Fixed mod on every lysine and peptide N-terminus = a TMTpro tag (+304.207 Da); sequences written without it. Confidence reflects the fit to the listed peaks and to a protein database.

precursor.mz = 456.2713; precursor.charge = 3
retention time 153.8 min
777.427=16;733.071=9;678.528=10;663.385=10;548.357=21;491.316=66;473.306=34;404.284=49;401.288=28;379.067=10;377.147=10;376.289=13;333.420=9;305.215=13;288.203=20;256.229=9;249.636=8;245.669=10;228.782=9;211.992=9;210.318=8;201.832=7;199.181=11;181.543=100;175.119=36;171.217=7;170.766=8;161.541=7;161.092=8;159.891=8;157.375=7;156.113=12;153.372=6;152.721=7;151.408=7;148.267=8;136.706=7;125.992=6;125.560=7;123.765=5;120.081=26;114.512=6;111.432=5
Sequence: VSVNDFIIR 99%
PTMs: only the fixed ones; Error: -1.5 ppm; Share of listed intensity explained: 51%; Backbone bonds with an ion: 8 of 8; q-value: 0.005; Protein: Pyruvate dehydrogenase protein X component, mitochondrial (Pdhx, Q8BKZ9); Protein positions: 326-334; Neutral mass: 1365.792 Da; Order not fixed by the main ion series: none
Peak annotations:
777.427=16 "y6";733.071=9 "none";678.528=10 "none";663.385=10 "y5";548.357=21 "y4";491.316=66 "b2";473.306=34 "b2-H2O";404.284=49 "b1";401.288=28 "y3";379.067=10 "none";377.147=10 "internal NDF";376.289=13 "a1";333.420=9 "none";305.215=13 "intact tag";288.203=20 "y2";256.229=9 "none";249.636=8 "none";245.669=10 "none";228.782=9 "none";211.992=9 "none";210.318=8 "none";201.832=7 "none";199.181=11 "none";181.543=100 "none";175.119=36 "y1";171.217=7 "none";170.766=8 "none";161.541=7 "none";161.092=8 "none";159.891=8 "none";157.375=7 "none";156.113=12 "none";153.372=6 "none";152.721=7 "none";151.408=7 "none";148.267=8 "none";136.706=7 "none";125.992=6 "none";125.560=7 "none";123.765=5 "none";120.081=26 "imm. F";114.512=6 "none";111.432=5 "none"

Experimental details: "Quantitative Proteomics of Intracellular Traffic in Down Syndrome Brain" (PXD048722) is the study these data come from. The specimen is from Mus musculus. The sample: strain: Ts65Dn x B6C3F1 offspring; material: cerebral cortex synaptic fraction; extract: Triton-insoluble synaptic fraction. The enzyme used for digestion was trypsin. Mass spectrometer used: Orbitrap Fusion.